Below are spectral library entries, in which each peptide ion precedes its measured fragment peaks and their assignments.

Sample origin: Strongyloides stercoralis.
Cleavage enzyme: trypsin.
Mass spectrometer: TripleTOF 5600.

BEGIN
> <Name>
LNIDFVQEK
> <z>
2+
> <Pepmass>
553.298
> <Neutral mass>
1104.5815
peak_mz|rel_int|annotation
120.085|9.4|
183.115|10.0|
200.145|7.4|
211.108|16.9|b2-17
228.135|58.0|b2
228.152|7.4|
233.165|12.0|
258.142|9.3|y2-18
261.163|11.3|
276.154|7.7|y2
296.195|15.4|
341.218|10.8|b3
362.179|10.2|
386.206|15.5|y3-18
387.190|10.8|y3-17
404.217|19.7|y3
439.220|15.5|b4-17
490.237|10.2|
500.363|7.4|
503.284|20.8|y4
531.313|6.7|
586.290|8.0|b5-17
603.302|6.6|b5
637.409|9.5|
645.337|8.3|
650.347|31.6|y5
650.364|31.0|
688.301|6.6|
732.357|16.1|
765.384|100.0|y6
845.429|9.4|
862.420|6.6|
878.429|17.5|
878.461|75.6|y7
878.496|19.6|
975.489|11.9|y8-17
992.504|19.6|y8
992.537|22.9|
1088.601|11.1|
1105.591|30.3|prec
END
Chance of being right: 99%